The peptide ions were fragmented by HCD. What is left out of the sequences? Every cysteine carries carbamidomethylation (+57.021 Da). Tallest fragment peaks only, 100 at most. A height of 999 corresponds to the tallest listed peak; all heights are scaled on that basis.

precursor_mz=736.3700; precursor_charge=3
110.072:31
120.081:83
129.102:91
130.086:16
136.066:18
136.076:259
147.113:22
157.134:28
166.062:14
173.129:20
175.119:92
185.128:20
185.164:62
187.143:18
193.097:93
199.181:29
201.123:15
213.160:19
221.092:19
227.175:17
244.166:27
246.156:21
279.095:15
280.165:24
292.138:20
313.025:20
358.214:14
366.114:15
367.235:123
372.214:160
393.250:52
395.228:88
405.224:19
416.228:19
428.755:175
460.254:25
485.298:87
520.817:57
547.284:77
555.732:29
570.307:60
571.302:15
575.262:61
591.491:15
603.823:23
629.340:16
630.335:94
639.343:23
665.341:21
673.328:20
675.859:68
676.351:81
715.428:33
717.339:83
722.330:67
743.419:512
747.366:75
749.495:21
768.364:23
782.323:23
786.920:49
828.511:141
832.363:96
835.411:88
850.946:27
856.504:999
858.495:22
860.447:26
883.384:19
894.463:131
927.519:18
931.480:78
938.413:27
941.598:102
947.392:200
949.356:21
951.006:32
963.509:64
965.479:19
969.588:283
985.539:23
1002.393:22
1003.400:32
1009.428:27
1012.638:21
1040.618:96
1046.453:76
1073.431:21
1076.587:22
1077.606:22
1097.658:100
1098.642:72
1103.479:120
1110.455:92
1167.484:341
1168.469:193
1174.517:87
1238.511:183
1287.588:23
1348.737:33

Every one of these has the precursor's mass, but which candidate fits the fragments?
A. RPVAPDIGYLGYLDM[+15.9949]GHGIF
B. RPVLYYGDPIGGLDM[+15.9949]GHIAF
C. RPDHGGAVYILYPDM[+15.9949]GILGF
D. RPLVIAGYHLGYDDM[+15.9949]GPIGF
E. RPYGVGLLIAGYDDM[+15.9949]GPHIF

E, peptide RPYGVGLLIAGYDDM[+15.9949]GPHIF. Match counts for b and y ions: 1 for A, 0 for B, 1 for C, 0 for D and 18 for E.

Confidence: 99%
Annotated peaks:
110.072 → immonium H
120.081 → immonium F
136.076 → immonium Y
157.134 → internal IA-CO
185.128 → internal IA
193.097 → internal YG-CO
199.181 → internal LL-CO
221.092 → internal YG
227.175 → internal LL
279.095 → internal YD
292.138 → internal GPH
372.214 → b7++
405.224 → internal GPHI
416.228 → y3
428.755 → b8++
485.298 → b9++
520.817 → b10++
555.732 → y9++
570.307 → y5
630.335 → b6
715.428 → a7
717.339 → y6
743.419 → b7
768.364 → y7-CH4SO
828.511 → a8
832.363 → y7
856.504 → b8
941.598 → a9
947.392 → y8
969.588 → b9
1040.618 → b10
1046.453 → y9-CH4SO
1103.479 → y10-CH4SO
1110.455 → y9
1167.484 → y10
1174.517 → y11-CH4SO
1238.511 → y11